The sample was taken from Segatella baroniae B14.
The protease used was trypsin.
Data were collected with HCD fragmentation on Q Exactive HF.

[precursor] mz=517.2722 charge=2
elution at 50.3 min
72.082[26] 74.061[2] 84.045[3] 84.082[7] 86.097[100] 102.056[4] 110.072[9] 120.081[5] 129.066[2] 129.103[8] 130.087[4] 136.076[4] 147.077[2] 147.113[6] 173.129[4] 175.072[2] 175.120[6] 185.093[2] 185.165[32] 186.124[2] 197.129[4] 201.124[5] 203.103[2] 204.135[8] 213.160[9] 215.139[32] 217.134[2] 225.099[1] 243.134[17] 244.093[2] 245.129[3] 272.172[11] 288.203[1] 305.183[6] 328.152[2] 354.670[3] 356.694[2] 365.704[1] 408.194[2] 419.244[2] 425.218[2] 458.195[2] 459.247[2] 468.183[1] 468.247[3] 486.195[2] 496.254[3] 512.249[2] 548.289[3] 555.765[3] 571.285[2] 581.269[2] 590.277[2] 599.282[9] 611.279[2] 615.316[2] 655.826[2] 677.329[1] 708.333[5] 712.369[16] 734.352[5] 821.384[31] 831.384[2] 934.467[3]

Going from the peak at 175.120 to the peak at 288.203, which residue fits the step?
gap=113.083; residue=leucine or isoleucine (L/I); residue mass=113.084

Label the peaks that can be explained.
175.120 y1+ +R, 288.203 y2+ +L, 419.244 y3+ +M, 548.289 y4+ +E, 677.329 y5+ +E, 734.352 y6+ +G, 821.384 y7+ +S, 934.467 y8+ +L, 213.160 b2+ +VL, 468.247 b5-H2O+, 185.165 a2+, 173.129 int. LS-CO, 201.124 int. LS, 72.082 imm(V), 84.045 imm(E-H2O), 86.097 imm(L/I), 102.056 imm(E)

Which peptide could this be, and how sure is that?
VLSGEEMLR, 0.99

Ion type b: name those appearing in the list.
b2.

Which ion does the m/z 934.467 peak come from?
Peak m/z 934.467 -> y8+: the last 8 residues (LSGEEMLR), charge 1+.